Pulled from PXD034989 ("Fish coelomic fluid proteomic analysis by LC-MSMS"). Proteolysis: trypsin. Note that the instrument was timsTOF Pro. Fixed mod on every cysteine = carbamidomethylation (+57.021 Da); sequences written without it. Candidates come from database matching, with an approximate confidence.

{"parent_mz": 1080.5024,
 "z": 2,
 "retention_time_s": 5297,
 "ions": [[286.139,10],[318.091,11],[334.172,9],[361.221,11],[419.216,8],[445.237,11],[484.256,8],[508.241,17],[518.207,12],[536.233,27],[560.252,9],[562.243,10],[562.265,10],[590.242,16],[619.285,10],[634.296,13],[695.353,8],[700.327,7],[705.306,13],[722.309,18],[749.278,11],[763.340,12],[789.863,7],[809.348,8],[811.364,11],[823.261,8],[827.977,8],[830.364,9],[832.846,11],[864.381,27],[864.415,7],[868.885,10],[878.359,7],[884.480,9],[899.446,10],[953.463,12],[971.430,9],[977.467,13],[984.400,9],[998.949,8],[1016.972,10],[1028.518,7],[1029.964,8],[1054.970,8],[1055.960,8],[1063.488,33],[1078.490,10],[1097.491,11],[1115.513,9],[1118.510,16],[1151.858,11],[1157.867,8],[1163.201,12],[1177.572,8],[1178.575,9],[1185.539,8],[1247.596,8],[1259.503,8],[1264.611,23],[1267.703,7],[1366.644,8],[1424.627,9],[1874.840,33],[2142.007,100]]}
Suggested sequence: DGLYSWSSSLSLTESEWGR (firm)
Modified residues: none | Elemental formula: C95H138N24O34 | Share of listed intensity explained: 31% | Bonds covered: 10 of 18 | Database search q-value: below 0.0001
Identified fragments:
y5: 634.296
y6: 763.340
y7: 864.381
y8: 977.467
y10: 1177.572
y11: 1264.611
y16: 1874.840
b3: 286.139
b5: 536.233
b6: 722.309
b7: 809.348
y11-17: 1247.596
b8-18: 878.359
b10-18: 1078.490
a5: 508.241
GLY internal: 334.172
y10 M+1: 1178.575